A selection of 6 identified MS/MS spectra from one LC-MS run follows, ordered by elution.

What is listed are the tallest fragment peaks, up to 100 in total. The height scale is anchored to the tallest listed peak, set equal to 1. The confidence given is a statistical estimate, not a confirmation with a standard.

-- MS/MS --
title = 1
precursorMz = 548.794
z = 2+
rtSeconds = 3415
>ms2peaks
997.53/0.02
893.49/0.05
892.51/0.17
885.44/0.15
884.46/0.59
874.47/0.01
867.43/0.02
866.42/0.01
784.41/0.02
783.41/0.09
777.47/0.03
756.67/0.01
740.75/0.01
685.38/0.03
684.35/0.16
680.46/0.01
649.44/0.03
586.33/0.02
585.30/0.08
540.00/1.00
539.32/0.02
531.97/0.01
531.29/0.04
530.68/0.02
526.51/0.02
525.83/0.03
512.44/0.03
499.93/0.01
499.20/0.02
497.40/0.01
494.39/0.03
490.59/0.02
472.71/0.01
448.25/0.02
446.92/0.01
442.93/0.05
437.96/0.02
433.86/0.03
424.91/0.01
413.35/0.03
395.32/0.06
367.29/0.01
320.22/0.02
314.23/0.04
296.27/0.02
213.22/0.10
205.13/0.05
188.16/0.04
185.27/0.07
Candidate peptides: {"VLTVVHQDW": 0.99}
Chemical formula: C51H77N13O14 | Backbone bonds with an ion: 7 of 8 | Source protein: Immunoglobulin heavy constant gamma 2 (IGHG2, P01859) | Protein's organism: Homo sapiens | Specificity: one end was not made by the enzyme
Ion assignments: 205.13 y(1), 448.25 y(3), 585.30 y(4), 684.35 y(5), 783.41 y(6), 884.46 y(7), 442.93 y(7)^2, 213.22 b(2), 314.23 b(3), 413.35 b(4), 512.44 b(5), 649.44 b(6), 777.47 b(7), 892.51 b(8), 433.86 y(7)-H2O^2, 296.27 b(3)-H2O, 395.32 b(4)-H2O, 494.39 b(5)-H2O, 185.27 a(2), 540.00 p-H2O^2, 586.33 y(4) M+1, 685.38 y(5) M+1, 784.41 y(6) M+1, 885.44 y(7) M+1, 893.49 b(8) M+1

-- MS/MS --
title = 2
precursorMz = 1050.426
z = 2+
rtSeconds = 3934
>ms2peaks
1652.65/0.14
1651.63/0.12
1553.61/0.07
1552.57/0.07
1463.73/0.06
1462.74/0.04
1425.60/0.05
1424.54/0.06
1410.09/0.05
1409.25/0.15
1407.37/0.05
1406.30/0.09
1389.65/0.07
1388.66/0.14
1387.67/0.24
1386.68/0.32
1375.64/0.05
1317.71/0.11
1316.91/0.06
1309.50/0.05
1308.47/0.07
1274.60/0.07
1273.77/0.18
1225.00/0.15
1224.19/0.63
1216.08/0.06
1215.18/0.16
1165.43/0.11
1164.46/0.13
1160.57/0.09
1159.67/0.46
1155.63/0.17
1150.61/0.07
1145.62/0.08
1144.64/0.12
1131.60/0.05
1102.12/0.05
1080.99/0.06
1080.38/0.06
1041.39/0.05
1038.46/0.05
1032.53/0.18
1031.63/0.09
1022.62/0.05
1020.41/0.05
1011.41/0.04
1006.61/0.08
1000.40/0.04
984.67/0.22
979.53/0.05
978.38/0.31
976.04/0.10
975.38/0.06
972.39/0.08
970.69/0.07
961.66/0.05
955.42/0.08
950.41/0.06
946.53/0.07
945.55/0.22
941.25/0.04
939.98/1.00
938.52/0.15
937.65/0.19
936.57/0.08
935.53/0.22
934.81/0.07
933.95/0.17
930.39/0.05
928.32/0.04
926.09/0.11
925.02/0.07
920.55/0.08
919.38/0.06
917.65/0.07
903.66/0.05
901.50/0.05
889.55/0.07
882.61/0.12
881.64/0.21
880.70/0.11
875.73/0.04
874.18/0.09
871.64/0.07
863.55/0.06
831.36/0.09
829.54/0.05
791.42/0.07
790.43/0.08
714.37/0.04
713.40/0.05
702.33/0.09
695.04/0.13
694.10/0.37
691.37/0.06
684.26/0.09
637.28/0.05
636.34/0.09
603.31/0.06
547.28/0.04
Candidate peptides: {"VC(cam)DGDKDC(cam)VDGSDEVGC(cam)VL at M+1": 0.90}
Chemical formula: C81H131N23O36S3 | Backbone bonds with an ion: 7 of 18 | Source protein: Low-density lipoprotein receptor-related protein 2 (LRP2, P98164) | Protein's organism: Homo sapiens
Ion assignments: 935.53 y(9), 1424.54 y(13), 790.43 b(7), 950.41 b(8), 1164.46 b(10), 1308.47 b(12), 1651.63 b(15), 984.67 b(18)^2, 1131.60 y(11)-H2O, 1032.53 y(10)-H2O or b(9)-NH3, 936.57 y(9) M+1, 1165.43 b(10) M+1, 1425.60 y(13) M+1, 1652.65 b(15) M+1

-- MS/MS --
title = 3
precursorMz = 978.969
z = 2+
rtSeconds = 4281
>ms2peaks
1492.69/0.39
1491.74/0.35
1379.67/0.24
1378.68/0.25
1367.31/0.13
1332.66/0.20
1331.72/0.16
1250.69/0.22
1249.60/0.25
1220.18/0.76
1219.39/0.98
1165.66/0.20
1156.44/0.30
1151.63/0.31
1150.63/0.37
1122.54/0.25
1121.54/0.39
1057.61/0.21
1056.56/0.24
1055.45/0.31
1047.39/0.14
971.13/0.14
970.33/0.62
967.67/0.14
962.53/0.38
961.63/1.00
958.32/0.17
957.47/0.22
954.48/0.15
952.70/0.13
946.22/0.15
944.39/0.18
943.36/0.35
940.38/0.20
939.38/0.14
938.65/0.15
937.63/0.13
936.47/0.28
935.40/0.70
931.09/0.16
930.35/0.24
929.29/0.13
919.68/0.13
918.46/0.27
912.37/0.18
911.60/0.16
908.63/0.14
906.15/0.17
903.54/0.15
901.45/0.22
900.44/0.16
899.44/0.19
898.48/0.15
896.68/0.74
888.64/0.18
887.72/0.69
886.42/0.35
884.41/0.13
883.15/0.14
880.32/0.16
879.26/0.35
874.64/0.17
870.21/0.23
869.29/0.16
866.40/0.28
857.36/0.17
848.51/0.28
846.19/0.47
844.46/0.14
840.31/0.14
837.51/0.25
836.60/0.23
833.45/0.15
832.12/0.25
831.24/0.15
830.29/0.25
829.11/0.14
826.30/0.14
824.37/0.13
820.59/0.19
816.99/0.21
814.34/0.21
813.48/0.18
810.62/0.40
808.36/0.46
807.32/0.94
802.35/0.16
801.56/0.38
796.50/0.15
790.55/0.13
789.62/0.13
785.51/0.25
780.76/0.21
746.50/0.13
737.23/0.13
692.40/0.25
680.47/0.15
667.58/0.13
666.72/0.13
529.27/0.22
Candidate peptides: {"RNEEYN(deam)KSVQEIQATF": 0.98}
Chemical formula: C84H129N23O31 | Backbone bonds with an ion: 9 of 15
Ion assignments: 1150.63 y(10), 529.27 b(4), 692.40 b(5), 807.32 b(6), 1121.54 b(9), 1249.60 b(10), 1378.68 b(11), 1491.74 b(12), 810.62 b(13)^2, 896.68 b(15)^2, 918.46 b(7)-NH3 or y(8)-NH3, 935.40 b(7) or y(8), 970.33 p-H2O^2, 808.36 b(6) M+1, 1122.54 b(9) M+1, 1151.63 y(10) M+1, 1250.69 b(10) M+1, 1379.67 b(11) M+1, 1492.69 b(12) M+1

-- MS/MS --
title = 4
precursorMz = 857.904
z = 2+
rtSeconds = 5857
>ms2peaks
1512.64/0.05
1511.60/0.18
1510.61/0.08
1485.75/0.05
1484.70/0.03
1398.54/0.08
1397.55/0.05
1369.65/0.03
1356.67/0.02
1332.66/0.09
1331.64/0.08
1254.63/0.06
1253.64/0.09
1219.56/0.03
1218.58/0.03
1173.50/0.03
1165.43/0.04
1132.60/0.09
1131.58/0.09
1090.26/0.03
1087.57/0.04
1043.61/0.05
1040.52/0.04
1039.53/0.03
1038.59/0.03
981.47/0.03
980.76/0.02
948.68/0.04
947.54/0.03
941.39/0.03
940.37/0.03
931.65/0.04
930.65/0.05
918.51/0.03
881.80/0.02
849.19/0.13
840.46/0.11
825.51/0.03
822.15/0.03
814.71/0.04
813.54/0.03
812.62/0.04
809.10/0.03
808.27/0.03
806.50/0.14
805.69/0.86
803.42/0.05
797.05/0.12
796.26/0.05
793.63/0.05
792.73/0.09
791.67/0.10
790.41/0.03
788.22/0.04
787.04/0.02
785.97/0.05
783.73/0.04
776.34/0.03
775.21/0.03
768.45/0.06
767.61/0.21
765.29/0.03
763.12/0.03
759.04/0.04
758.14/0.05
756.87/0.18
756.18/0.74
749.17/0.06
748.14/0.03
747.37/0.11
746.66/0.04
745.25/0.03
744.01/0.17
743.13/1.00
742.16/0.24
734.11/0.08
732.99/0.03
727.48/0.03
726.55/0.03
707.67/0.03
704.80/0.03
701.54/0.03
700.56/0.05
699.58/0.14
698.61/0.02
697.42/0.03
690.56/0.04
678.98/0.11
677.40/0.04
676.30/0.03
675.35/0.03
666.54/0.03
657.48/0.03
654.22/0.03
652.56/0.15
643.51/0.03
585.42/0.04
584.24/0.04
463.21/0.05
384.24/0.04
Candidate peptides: {"VMPDGQFKDISLSDY": 0.99}
Chemical formula: C76H115N17O26S | Backbone bonds with an ion: 8 of 14 | Source protein: Peroxiredoxin-1 (PRDX1, Q06830) | Protein's organism: Homo sapiens | Specificity: one end was not made by the enzyme
Ion assignments: 384.24 y(3), 584.24 y(5), 697.42 y(6), 940.37 y(8), 1087.57 y(9), 1484.70 y(13), 743.13 y(13)^2, 775.21 b(7), 1131.58 b(10), 1218.58 b(11), 1331.64 b(12), 767.61 b(14)^2, 1369.65 y(12)-H2O, 747.37 a(7), 849.19 p-H2O^2, 1219.56 b(11) M+1

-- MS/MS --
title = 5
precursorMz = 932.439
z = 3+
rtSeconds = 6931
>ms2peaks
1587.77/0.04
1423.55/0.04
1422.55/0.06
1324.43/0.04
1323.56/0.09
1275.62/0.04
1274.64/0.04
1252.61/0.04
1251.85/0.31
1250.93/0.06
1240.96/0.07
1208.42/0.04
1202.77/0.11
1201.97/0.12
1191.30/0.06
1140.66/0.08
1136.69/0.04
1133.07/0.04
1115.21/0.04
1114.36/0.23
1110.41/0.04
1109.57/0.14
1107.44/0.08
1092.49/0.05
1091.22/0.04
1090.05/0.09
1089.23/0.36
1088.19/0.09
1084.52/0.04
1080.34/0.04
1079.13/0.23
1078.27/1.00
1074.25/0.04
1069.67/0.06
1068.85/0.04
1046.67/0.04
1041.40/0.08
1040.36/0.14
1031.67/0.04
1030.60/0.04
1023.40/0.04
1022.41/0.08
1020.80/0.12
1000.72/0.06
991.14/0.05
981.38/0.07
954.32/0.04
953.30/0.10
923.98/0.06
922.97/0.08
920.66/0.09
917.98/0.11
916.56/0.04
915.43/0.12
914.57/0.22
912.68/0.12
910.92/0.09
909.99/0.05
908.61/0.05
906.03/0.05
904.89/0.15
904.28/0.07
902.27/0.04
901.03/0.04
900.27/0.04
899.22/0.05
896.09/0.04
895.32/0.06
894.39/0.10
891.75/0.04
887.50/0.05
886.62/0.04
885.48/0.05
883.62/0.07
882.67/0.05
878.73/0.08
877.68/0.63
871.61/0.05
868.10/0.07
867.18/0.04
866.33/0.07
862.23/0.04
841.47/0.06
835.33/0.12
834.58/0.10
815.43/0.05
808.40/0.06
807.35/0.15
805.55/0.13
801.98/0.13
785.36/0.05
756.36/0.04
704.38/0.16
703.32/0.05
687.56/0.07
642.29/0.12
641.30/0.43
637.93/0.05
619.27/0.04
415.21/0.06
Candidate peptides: {"MISRTPEVTC(cam)VVVDVSHEDPEVQF + a sodium ion in place of a proton (+21.982 Da) (site open)": 0.90}
Ion assignments: 641.30 y(5), 756.36 y(6), 885.48 y(7), 1022.41 y(8), 1109.57 y(9), 1323.56 y(11), 1422.55 y(12), 991.14 y(17)^2, 815.43 b(7), 914.57 b(8), 1274.64 b(11), 687.56 b(12)^2, 1587.77 b(14), 887.50 b(16)^2, 1020.80 b(18)^2, 1078.27 b(19)^2, 1201.97 b(21)^2, 1251.85 b(22)^2, 877.68 b(23)^3, 801.98 b(21)^3 or y(14)-H2O^2, 642.29 y(5) M+1, 886.62 y(7) M+1, 915.43 b(8) M+1, 1023.40 y(8) M+1, 1110.41 y(9) M+1, 1275.62 b(11) M+1, 1324.43 y(11) M+1, 1423.55 y(12) M+1

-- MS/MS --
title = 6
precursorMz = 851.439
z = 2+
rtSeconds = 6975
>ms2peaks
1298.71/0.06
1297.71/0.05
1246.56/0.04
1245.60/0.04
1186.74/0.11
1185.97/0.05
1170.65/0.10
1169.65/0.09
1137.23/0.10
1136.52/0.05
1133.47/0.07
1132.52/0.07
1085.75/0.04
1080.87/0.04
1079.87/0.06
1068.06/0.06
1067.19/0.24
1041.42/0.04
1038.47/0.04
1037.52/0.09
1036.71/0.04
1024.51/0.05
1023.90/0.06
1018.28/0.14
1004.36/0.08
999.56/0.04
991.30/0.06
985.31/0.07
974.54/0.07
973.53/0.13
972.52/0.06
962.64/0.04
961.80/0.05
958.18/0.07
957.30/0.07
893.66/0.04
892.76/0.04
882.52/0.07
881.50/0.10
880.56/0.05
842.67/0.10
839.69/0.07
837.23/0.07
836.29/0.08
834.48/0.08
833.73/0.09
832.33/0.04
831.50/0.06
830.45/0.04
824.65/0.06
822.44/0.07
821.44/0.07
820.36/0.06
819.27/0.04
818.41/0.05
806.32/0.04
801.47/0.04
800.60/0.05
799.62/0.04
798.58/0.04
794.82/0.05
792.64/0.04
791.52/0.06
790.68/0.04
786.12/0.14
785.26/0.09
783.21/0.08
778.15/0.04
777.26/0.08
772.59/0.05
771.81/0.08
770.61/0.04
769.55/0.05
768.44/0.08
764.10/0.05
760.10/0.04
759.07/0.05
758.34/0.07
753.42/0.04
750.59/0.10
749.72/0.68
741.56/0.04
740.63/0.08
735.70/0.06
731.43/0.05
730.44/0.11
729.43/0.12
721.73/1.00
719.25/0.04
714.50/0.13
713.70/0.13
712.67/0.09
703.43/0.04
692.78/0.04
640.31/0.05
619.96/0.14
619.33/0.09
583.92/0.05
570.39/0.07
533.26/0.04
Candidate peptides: {"IFPVLC(cam)KDPVQEAW": 0.99}
Chemical formula: C80H120N18O21S | Backbone bonds with an ion: 8 of 13 | Source protein: Pyruvate kinase PKM (PKM, P14618) | Protein's organism: Homo sapiens | Specificity: one end was not made by the enzyme
Ion assignments: 533.26 y(4), 729.43 y(6), 972.52 y(8), 1132.52 y(9), 1245.60 y(10), 721.73 y(12)^2, 570.39 b(5), 973.53 b(8), 1169.65 b(10), 1297.71 b(11), 749.72 b(13)^2, 786.12 y(13)-H2O^2, 842.67 p-H2O^2, 974.54 b(8) M+1, 1246.56 y(10) M+1

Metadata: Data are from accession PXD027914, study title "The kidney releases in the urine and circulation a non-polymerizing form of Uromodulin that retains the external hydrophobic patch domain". Organism(s): Homo sapiens. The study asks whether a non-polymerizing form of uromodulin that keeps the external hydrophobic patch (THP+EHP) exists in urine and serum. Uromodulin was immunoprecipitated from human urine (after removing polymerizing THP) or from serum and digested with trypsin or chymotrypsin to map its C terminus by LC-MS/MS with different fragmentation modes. Experimental condition: method: Orbitrap Fusion Lumos, chymotrypsin digest, CID. Protease for the digest: chymotrypsin. Fragmentation used: CID. Fragment m/z values are accurate only to about 0.5.